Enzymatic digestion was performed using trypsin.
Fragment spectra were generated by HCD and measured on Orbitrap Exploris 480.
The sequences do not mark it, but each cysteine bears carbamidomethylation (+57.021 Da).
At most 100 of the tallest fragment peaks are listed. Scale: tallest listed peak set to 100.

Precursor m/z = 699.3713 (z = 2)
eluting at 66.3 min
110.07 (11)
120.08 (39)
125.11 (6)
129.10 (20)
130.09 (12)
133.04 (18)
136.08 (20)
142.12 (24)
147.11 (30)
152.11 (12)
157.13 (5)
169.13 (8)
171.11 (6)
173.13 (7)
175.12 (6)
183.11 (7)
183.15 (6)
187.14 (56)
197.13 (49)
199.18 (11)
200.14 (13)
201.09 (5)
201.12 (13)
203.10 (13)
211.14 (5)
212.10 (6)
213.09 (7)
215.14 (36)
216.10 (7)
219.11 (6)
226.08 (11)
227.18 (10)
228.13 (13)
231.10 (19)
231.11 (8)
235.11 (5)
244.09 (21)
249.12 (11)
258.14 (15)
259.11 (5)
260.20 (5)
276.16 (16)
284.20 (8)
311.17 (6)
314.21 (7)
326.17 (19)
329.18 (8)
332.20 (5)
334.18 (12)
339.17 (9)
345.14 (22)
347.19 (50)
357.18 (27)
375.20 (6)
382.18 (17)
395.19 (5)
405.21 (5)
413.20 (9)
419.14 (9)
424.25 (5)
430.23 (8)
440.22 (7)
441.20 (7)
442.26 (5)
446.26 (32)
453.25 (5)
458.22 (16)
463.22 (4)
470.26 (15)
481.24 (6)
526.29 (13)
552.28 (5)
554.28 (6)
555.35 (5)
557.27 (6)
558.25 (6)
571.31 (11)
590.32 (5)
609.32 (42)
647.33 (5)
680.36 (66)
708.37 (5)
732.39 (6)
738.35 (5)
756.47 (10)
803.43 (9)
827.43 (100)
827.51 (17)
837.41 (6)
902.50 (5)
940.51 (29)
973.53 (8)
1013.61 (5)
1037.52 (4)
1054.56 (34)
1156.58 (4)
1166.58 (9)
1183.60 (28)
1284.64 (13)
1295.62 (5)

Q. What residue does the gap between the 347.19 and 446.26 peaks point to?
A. Here the gap is 99.07, a match for valine (V) with its residue mass of 99.07.

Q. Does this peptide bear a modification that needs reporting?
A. No, there is none to report.

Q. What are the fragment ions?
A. immonium F 120.08, y1-H2O 129.10, y1-NH3 130.09, immonium Y 136.08, y1 147.11, internal VA 171.11, a2 187.14, b2-H2O 197.13, internal NL-CO 200.14, internal AE 201.09, internal TE-CO 203.10, internal TE-H2O 213.09, b2 215.14, internal EN-CO 216.10, internal FA 219.11, internal EN-H2O 226.08, internal NL 228.13, internal TE 231.10, internal AY 235.11, internal EN 244.09, y2-H2O 258.14, y2 276.16, b3-H2O 326.17, y3-H2O 329.18, internal LFA 332.20, internal AYV 334.18, internal ENL-H2O 339.17, internal TEN 345.14, y3 347.19, internal ENL 357.18, internal NLF 375.20, internal FAY 382.18, y7-H2O^2+ 405.21, a4 430.23, b4-H2O 440.22, b4-NH3 441.20, y4 446.26, b4 458.22, internal YVAE 463.22, internal FAYV 481.24, b5-NH3 554.28, b5 571.31, y5 609.32, y6 680.36, y7 827.43, y8 940.51, y9-NH3 1037.52, y9 1054.56, y10-NH3 1166.58, y10 1183.60, y11 1284.64

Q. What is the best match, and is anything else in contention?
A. LTENLFAYVAEK
Confidence: 0.99
Alternatives: none

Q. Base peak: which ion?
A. You are looking at y7 at m/z 827.43, which corresponds to the last 7 residues (FAYVAEK), charge 1+.

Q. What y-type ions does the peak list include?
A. y1, y2, y3, y4, y5, y6, y7, y8, y9, y10 and y11.

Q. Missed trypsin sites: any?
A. No site was missed.

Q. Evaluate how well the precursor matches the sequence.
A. +3.0 ppm, based on a calculated m/z of 699.3692.